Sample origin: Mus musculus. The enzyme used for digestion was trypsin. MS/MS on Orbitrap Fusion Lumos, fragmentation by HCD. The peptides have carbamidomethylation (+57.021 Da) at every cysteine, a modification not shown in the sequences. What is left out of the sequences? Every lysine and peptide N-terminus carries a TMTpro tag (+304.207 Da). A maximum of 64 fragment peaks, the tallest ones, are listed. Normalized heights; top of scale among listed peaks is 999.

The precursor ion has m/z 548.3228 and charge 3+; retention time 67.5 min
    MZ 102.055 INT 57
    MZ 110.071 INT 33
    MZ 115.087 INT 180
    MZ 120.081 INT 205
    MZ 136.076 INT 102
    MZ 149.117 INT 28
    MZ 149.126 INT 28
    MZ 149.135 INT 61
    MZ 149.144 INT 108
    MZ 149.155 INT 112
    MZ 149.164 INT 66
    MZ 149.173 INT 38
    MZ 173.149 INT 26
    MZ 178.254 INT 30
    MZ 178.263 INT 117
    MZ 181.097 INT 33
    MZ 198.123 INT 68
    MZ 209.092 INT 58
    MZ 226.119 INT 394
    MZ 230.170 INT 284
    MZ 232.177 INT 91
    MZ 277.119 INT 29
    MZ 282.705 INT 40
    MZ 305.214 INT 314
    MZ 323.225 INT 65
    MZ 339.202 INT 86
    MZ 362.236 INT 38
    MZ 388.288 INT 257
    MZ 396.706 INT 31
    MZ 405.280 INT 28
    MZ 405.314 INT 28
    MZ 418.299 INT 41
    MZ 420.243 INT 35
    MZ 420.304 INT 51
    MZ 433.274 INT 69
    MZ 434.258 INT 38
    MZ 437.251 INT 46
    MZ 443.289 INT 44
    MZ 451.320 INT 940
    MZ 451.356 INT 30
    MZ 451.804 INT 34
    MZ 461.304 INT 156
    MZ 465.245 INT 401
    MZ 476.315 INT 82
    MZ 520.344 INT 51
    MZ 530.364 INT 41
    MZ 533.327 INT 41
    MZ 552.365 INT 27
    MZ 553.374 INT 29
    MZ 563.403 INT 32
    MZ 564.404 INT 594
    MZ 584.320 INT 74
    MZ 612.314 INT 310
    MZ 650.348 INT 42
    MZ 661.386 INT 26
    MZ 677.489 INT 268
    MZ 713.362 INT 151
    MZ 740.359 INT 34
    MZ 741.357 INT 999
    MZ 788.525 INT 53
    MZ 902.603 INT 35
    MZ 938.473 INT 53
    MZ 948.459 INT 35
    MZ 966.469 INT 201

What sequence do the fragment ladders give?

With a charge of 3+, the precursor at m/z 548.3228 amounts to 1641.947 Da as a neutral molecule.

With water plus a proton (19.018) as the starting point, the y ladder from the C-terminus reads:
y1 451.320: +432.302 = K(+304.21)
y2 564.404: +113.084 = L/I
y3 677.489: +113.085 = L/I
y5 902.603: +225.114 = tentatively P + Q, order unknown
What is left from the last y ion to MH+: 740.35 = an unread stretch

b-ion series, N-terminus onward, starting at 1.007 (a proton):
b1 465.245: +464.238 = C(+57.02) with the terminal +304.21
b2 612.314: +147.069 = F
b3 741.357: +129.043 = E
b5 966.469: +225.112 = tentatively P + Q, order unknown
Remaining mass between the last b ion and MH+ - H2O: 658.47 = an unread stretch

Putting the steps together: CFE[225.112]LLK. This is not a full sequence. L stands for leucine or isoleucine, which have the same mass.

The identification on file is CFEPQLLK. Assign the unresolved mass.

225.112: PQ, 225.111 by calculation
Its calculated mass is 1641.941 Da, and the precursor gives 1641.947.

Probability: 99%
Annotated peaks: 102.06 (immonium E) | 120.08 (immonium F) | 198.12 (int PQ-CO) | 226.12 (int PQ) | 277.12 (int FE) | 282.71 (y2++) | 305.21 (cleaved tag) | 339.20 (int PQL) | 437.25 (a1) | 443.29 (y5-NH3++) | 451.32 (y1) | 451.80 (y5++) | 465.25 (b1) | 564.40 (y2) | 584.32 (a2) | 612.31 (b2) | 677.49 (y3) | 713.36 (a3) | 741.36 (b3) | 788.53 (y4-NH3) | 902.60 (y5) | 938.47 (a5) | 948.46 (b5-H2O) | 966.47 (b5)